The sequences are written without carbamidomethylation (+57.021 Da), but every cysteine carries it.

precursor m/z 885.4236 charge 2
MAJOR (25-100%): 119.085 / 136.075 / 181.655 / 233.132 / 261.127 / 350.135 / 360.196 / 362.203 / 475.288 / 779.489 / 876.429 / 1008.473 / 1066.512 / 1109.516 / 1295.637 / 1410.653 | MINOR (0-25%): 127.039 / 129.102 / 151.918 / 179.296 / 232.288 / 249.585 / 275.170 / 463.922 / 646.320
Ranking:
- M(+15.99)LVDTQGTDQW(+3.99)ISAGK: 35%
- other: 65%
Measured neutral mass: 1768.833 Da
Identified fragments: 129.102 is y1-H2O; 233.132 is a2; 261.127 is b2; 275.170 is y3; 360.196 is b3; 362.203 is y4; 475.288 is y5; 1066.512 is y10; 1295.637 is y12; 1410.653 is y13

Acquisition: Species: Mycobacterium tuberculosis H37Rv. Digest: trypsin. These spectra were measured on Orbitrap Eclipse.